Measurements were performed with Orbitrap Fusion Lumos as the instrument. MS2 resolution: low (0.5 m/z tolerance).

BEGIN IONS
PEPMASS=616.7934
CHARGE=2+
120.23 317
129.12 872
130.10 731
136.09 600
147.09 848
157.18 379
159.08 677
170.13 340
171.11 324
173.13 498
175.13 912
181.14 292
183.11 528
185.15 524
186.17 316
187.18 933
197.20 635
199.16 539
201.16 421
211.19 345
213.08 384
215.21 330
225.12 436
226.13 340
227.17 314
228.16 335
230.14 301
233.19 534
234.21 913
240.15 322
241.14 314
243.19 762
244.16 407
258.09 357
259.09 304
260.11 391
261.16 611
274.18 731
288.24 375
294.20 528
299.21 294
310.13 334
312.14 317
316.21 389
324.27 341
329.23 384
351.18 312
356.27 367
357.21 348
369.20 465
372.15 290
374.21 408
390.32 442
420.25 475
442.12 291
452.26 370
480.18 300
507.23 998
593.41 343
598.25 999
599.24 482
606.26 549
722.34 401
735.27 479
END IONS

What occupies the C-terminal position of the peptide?
Lysine [K].

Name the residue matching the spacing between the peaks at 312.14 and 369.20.
Subtraction gives 57.06, which matches the residue mass of glycine (G) (57.02).

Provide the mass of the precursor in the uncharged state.
1231.572 Da, i.e. (m/z − 1.00728) × 2.

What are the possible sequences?
- (-nh3)-QLSGEEVSWSK, 99%

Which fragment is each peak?
147.09 y(1), 234.21 y(2), 420.25 y(3), 507.23 y(4), 606.26 y(5), 735.27 y(6), 225.12 b(2), 312.14 b(3), 369.20 b(4), 129.12 y(1)-H2O, 351.18 b(4)-H2O, 480.18 b(5)-H2O, 197.20 a(2), 159.08 Imm-W

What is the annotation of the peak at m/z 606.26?
The peak at m/z 606.26 is assigned to y(5), which represents the last 5 residues (VSWSK), charge 1+.